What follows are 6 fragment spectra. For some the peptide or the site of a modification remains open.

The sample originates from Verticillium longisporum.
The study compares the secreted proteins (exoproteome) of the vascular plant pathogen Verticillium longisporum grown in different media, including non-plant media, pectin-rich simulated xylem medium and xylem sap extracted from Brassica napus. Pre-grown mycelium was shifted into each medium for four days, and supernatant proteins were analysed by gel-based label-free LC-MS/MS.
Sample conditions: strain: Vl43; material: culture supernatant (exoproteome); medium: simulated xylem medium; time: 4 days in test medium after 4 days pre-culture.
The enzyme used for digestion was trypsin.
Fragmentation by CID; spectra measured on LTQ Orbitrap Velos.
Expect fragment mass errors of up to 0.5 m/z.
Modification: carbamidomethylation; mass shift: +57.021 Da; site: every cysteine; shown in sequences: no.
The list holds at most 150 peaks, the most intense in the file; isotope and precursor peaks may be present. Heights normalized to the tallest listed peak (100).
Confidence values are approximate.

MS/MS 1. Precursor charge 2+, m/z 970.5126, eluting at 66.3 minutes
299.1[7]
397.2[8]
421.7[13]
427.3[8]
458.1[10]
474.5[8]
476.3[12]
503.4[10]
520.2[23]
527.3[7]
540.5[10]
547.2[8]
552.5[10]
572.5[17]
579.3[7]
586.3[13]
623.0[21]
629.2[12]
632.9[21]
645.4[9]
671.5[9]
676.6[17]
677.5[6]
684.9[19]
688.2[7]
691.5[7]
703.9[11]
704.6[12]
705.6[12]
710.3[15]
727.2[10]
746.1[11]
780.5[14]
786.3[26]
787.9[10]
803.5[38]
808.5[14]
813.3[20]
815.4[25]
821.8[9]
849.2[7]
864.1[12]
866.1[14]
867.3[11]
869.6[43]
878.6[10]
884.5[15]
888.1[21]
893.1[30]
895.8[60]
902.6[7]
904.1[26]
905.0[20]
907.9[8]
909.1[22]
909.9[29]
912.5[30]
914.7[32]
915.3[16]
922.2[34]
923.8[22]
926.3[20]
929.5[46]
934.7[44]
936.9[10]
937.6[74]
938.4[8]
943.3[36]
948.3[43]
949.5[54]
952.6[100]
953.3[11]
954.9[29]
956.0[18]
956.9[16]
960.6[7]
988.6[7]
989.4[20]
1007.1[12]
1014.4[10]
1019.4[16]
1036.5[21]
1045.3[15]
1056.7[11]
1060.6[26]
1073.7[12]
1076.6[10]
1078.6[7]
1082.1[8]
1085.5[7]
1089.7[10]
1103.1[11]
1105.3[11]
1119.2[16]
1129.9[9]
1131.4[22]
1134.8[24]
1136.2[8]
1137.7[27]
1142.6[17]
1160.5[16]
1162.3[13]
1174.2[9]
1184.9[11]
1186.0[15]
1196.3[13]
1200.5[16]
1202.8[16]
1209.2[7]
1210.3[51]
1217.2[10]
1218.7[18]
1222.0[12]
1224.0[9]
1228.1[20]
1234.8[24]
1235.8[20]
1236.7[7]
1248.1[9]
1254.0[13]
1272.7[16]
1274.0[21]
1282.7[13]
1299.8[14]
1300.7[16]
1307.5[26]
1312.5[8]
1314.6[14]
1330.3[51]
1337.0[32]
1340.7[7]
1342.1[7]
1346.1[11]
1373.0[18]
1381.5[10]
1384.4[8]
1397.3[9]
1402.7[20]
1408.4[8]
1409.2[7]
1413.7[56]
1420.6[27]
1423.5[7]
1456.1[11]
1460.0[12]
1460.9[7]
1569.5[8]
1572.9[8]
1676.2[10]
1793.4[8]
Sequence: LANDLLYTGAQFLGPYAL
Estimated confidence: moderate
Fragment matches:
y5: 520.2
y7: 780.5
y10: 1036.5
y11: 1137.7
y12: 1300.7
y13: 1413.7
b3: 299.1
b5: 527.3
b7: 803.5
b11: 1160.5
b12: 1307.5
b13: 1420.6
b4-NH3: 397.2
b7-NH3: 786.3
b9-H2O: 943.3
b10-H2O: 1014.4
b11-H2O: 1142.6
b13-H2O: 1402.7

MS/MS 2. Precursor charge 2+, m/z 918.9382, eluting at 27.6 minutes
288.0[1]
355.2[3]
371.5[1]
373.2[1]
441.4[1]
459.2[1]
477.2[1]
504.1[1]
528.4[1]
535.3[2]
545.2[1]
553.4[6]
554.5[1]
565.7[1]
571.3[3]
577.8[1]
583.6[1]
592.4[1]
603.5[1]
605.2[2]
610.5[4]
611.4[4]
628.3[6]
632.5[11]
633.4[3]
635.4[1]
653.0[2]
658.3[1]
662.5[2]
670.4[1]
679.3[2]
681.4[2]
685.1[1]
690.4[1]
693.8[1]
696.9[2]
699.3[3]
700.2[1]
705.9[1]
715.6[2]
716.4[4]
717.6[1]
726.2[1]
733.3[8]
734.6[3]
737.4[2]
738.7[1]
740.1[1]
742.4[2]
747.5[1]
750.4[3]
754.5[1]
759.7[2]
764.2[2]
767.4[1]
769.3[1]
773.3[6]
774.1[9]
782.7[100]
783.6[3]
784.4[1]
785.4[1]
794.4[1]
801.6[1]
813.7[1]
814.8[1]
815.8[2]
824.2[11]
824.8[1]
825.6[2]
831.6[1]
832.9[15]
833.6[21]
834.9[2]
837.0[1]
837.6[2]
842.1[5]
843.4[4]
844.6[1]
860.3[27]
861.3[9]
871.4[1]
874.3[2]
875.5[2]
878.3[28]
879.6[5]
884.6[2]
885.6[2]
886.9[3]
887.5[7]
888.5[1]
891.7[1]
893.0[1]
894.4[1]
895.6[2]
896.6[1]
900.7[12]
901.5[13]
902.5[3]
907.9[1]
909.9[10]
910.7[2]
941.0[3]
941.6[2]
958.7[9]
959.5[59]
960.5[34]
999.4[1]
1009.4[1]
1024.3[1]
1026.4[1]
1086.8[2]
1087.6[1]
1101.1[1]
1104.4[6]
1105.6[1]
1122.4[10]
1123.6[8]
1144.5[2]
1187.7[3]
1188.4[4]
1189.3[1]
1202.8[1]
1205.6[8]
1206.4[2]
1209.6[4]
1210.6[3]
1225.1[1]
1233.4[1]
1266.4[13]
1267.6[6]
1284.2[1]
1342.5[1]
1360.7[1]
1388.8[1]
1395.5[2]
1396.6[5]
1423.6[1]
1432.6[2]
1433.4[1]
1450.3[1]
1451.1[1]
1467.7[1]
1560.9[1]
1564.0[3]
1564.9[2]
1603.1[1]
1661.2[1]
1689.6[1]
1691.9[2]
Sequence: TATPAEGSYPQ[Deamidated]TPM[Oxidation]QLK
Estimated confidence: strong
Calculated monoisotopic mass: 1835.8611 Da; Error: +0.4 ppm
Fragment matches:
y5: 632.5
y6: 733.3
y8: 959.5
y9: 1122.4
y10: 1209.6
y11: 1266.4
y12: 1395.5
y14²⁺: 782.7
y15²⁺: 832.9
b6: 571.3
b7: 628.3
b9: 878.3
b12: 1205.6
y6-NH3: 716.4
b9-H2O: 860.3
b12-NH3: 1188.4
precursor-H2O²⁺: 909.9
y5 isotope: 633.4
y6-NH3 isotope: 717.6
b9-H2O isotope: 861.3
y8 isotope: 960.5
y9 isotope: 1123.6
b12-NH3 isotope: 1189.3
y10 isotope: 1210.6
y11 isotope: 1267.6

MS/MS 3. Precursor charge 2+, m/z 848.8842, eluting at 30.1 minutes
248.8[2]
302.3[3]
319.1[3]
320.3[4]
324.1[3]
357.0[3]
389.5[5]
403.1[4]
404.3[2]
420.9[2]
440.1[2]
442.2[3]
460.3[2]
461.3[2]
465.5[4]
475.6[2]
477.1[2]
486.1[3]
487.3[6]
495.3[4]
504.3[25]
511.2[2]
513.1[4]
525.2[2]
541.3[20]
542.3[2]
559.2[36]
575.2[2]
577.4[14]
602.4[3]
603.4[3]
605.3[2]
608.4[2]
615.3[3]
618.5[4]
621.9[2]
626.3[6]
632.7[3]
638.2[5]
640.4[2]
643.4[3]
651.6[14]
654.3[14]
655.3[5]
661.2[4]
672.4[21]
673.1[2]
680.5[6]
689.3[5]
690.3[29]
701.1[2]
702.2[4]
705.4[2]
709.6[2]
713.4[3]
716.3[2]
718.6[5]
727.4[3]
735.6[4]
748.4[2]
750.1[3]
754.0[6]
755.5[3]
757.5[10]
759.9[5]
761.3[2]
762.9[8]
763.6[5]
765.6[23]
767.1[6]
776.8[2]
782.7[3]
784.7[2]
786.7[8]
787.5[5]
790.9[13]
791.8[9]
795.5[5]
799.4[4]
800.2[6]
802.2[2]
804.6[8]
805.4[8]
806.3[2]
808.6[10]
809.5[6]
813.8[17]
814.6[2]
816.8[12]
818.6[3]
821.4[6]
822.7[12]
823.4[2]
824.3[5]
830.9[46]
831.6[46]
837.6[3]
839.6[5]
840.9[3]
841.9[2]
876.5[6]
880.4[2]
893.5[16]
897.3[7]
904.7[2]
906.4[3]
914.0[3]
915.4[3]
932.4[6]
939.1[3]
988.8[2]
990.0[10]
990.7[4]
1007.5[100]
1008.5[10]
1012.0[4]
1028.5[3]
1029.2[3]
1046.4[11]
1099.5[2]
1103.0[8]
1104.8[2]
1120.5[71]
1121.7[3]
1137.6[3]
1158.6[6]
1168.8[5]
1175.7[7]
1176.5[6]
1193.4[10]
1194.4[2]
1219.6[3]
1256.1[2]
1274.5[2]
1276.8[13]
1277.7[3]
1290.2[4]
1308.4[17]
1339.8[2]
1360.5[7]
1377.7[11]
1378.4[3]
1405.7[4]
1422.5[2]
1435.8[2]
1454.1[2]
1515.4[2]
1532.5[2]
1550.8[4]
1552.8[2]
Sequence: N[Deamidated]GM[Oxidation]TGVINQNFDNQK
Estimated confidence: very strong
Calculated monoisotopic mass: 1695.7522 Da; Error: +0.9 ppm
Fragment matches:
y4: 504.3
y5: 651.6
y6: 765.6
y7: 893.5
y8: 1007.5
y9: 1120.5
y10: 1219.6
y11: 1276.8
y12: 1377.7
y13²⁺: 762.9
b6: 577.4
b7: 690.3
b8: 804.6
b9: 932.4
b10: 1046.4
b11: 1193.4
b12: 1308.4
b13: 1422.5
b14: 1550.8
y4-NH3: 487.3
b4-H2O: 403.1
b6-H2O: 559.2
b7-H2O: 672.4
b8-NH3: 787.5
b9-NH3: 915.4
b10-H2O: 1028.5
b13-NH3: 1405.7
y8 isotope: 1008.5
y9 isotope: 1121.7
b11 isotope: 1194.4
y11 isotope: 1277.7

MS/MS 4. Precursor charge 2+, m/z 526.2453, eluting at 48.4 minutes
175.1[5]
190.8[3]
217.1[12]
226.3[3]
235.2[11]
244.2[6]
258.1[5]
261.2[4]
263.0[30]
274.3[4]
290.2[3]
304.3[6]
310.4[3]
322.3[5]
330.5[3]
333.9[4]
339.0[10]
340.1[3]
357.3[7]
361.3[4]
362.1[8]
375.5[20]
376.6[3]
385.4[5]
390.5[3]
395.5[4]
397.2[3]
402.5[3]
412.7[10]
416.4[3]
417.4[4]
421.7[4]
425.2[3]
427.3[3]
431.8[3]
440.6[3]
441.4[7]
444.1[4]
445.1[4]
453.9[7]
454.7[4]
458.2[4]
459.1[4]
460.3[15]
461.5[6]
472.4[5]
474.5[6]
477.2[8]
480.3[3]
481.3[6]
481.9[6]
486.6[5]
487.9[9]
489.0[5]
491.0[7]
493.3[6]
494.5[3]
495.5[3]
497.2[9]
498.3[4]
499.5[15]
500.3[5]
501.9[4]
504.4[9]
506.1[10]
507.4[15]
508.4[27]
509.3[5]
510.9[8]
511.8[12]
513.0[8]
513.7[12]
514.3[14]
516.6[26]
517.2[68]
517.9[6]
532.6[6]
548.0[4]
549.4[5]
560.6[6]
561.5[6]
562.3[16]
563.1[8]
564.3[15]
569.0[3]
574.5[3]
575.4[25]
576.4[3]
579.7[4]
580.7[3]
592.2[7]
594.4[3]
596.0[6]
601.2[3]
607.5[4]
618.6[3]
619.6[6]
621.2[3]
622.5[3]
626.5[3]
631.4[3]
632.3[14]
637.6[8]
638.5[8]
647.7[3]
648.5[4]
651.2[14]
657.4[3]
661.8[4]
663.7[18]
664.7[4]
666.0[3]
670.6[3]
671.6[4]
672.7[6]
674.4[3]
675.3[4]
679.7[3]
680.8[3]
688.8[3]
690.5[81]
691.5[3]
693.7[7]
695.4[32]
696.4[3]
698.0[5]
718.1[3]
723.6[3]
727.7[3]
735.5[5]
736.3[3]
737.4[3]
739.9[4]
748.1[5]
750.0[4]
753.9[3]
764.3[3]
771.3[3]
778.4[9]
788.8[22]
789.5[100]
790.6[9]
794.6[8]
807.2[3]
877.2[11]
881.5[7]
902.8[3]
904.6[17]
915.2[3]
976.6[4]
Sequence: FDVDN[Deamidated]WVR
Estimated confidence: very strong
Calculated monoisotopic mass: 1050.4771 Da; Error: -1.0 ppm
Fragment matches:
y1: 175.1
y2: 274.3
y3: 460.3
y4: 575.4
y5: 690.5
y6: 789.5
y7: 904.6
b2: 263.0
b6: 778.4
a2: 235.2
precursor-H2O²⁺: 517.2
y3 isotope: 461.5
y4 isotope: 576.4
y5 isotope: 691.5
y6 isotope: 790.6

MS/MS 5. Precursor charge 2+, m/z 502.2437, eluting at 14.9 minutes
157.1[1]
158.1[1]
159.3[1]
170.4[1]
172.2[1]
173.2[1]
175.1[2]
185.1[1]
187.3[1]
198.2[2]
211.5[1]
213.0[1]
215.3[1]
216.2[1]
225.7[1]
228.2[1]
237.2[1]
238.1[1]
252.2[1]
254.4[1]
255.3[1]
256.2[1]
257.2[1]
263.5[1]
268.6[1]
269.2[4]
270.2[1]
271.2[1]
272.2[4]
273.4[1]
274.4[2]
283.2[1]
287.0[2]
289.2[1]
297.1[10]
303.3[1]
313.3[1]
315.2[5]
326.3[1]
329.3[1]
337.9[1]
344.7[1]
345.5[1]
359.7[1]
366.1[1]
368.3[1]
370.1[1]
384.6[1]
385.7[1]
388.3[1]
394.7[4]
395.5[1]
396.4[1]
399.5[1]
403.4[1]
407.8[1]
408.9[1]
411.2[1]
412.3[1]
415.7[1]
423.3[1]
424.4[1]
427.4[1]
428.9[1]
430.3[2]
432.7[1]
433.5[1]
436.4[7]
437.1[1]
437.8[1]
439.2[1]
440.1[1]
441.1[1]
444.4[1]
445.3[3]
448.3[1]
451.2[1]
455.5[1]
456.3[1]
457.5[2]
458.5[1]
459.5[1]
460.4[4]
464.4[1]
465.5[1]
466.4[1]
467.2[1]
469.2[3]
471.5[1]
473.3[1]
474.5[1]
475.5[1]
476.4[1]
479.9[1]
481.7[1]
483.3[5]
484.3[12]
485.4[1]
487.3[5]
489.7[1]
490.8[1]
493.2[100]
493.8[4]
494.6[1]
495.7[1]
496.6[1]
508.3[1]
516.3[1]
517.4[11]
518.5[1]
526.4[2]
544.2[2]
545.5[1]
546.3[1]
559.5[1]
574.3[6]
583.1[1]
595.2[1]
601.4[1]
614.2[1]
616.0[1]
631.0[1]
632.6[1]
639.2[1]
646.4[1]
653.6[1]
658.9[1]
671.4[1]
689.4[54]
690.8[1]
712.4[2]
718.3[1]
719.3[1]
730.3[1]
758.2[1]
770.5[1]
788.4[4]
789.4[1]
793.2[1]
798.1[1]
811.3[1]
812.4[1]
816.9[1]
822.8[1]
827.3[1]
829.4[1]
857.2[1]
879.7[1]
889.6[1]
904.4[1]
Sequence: GGTVN[Deamidated]GGGEVR
Estimated confidence: very strong
Calculated monoisotopic mass: 1002.4730 Da; Error: -0.2 ppm
Fragment matches:
y2: 274.4
y4: 460.4
y5: 517.4
y6: 574.3
y7: 689.4
y8: 788.4
y8²⁺: 394.7
y9²⁺: 445.3
b4: 315.2
b5: 430.3
b6: 487.3
y9-H2O²⁺: 436.4
b4-H2O: 297.1
b6-H2O: 469.2
b7-H2O: 526.4
precursor-H2O²⁺: 493.2
y5 isotope: 518.5
y8 isotope: 789.4

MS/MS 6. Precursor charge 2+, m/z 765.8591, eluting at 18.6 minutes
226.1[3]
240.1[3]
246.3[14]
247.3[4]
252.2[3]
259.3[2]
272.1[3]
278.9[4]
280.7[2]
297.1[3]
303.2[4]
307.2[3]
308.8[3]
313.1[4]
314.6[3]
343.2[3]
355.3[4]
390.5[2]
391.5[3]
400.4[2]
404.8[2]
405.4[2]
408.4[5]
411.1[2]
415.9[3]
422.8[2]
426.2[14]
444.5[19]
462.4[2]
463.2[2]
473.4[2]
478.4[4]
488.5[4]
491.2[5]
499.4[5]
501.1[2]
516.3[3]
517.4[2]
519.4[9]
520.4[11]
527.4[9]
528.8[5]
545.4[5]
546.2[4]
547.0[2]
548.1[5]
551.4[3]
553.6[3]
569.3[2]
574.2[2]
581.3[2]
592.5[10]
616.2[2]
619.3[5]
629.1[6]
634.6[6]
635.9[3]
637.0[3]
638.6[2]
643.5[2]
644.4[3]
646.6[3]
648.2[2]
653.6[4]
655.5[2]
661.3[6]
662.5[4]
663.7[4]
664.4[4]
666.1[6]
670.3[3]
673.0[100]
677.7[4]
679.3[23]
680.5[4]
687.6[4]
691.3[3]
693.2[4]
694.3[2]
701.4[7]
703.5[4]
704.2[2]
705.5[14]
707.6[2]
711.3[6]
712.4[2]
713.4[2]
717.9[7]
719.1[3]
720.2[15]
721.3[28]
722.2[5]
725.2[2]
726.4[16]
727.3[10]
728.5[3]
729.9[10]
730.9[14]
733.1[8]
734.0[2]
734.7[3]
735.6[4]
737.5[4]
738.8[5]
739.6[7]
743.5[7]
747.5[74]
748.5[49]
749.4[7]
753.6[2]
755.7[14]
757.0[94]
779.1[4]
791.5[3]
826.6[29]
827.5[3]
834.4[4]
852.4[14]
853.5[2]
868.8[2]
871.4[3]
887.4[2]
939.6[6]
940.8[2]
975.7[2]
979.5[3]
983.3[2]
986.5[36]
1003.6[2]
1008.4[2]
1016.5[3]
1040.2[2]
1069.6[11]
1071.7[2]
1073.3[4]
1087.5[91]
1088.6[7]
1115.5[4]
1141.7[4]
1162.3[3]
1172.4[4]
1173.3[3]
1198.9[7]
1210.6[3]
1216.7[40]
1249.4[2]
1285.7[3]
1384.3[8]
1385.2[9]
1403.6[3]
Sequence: ADKQ[Deamidated]TCFSTTSGVK
Estimated confidence: very strong
Calculated monoisotopic mass: 1529.7032 Da; Error: +0.3 ppm; Species: Verticillium longisporum
Fragment matches:
y2: 246.3
y3: 303.2
y6: 592.5
y7: 679.3
y8: 826.6
y9: 986.5
y10: 1087.5
y11: 1216.7
y12²⁺: 673.0
b4: 444.5
b5: 545.4
b6: 705.5
b7: 852.4
b10: 1141.7
b12: 1285.7
y5-H2O: 473.4
y10-H2O: 1069.6
b4-H2O: 426.2
b5-H2O: 527.4
b11-H2O: 1210.6
precursor-H2O²⁺: 757.0
y7 isotope: 680.5
y8 isotope: 827.5
b7 isotope: 853.5
y10 isotope: 1088.6